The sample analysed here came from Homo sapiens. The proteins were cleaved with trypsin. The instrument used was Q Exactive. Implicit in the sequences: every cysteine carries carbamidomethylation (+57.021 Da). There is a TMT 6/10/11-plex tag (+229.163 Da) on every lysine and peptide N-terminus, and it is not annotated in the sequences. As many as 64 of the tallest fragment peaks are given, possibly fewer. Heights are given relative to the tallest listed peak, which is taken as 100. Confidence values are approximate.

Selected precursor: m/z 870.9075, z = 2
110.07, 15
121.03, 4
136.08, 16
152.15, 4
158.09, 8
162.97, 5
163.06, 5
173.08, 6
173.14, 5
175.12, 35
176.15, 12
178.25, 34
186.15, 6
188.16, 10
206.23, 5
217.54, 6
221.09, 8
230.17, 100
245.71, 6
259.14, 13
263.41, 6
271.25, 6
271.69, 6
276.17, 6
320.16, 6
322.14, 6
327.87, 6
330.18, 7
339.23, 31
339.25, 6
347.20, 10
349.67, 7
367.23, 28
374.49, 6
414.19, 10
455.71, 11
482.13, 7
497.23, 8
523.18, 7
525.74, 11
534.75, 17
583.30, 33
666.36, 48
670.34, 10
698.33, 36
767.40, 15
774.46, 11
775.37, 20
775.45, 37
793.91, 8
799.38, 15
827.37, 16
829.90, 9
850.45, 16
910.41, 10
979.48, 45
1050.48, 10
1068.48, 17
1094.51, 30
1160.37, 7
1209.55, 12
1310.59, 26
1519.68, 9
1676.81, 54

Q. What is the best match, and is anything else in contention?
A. {"HTDDEM[+15.9949]TGYVATR": "99%"}

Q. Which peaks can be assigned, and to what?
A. imm H (110.07); imm Y (136.08); y1 (175.12); tag ion (230.17); y2-NH3 (259.14); y2 (276.17); internal GYV (320.16); internal TGY (322.14); y3-NH3 (330.18); a1 (339.23); y3 (347.20); b1 (367.23); b3 (583.30); y6 (666.36); a4 (670.34); b4 (698.33); y7 (767.40); a5 (799.38); b5 (827.37); y8-CH4SO (850.45); b6-CH4SO (910.41); y9-CH4SO (979.48); b8-CH4SO (1068.48); y10-CH4SO (1094.51); y12-CH4SO (1310.59)

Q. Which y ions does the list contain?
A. y1, y2, y3, y6 and y7.

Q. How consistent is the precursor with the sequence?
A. The calculated m/z comes out at 870.9067, for an error of +1.0 ppm.

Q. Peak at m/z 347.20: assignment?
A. Ion y3 is the peak at m/z 347.20: the last 3 residues (ATR), charge 1+.

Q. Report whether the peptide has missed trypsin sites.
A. No missed sites.